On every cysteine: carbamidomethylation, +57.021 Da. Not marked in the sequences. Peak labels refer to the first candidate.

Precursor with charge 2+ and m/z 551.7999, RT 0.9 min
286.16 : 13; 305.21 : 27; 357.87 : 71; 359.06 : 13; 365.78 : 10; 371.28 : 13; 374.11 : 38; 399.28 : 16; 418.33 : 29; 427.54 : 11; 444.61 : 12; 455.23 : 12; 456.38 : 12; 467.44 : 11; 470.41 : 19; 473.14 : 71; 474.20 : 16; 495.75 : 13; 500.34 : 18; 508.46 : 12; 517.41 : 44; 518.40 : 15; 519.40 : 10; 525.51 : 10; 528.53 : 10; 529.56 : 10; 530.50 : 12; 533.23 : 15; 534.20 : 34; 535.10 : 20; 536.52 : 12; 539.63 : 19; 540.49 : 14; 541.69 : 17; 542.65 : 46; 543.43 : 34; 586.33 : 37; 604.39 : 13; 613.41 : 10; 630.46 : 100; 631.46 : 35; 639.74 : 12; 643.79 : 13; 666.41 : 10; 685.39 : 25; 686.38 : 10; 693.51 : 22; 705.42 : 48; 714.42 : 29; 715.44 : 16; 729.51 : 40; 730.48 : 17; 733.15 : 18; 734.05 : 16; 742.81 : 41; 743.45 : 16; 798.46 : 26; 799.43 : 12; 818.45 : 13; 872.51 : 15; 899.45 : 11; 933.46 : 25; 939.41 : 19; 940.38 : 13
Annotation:
- y3 +TGK, 305.21
- y4 +L, 418.33
- y5 +V, 517.41
- y6 +I, 630.46
- y7 +V, 729.51
- y8 +E[+14.0157], 872.51
- b3 +DDE[+14.0157], 374.11
- b4 +V, 473.14
- b5 +I, 586.33
- b6 +V, 685.39
- b7 +L, 798.46
- b8 +T, 899.45
- y5-17, 500.34
- y6-17, 613.41
- b4-18, 455.23
- prec-18^2, 542.65
- b4 isotope, 474.20
- y5 isotope, 518.40
- y6 isotope, 631.46
- b6 isotope, 686.38
- y7 isotope, 730.48
- b7 isotope, 799.43
Call: DDE[+14.0157]VIVLTGK
Certainty: moderate, 80%
Alternative assignments: none

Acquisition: Digestion protease: trypsin. MS used: LTQ Orbitrap Velos. Low-resolution MS/MS; allow 0.5 m/z on fragment masses.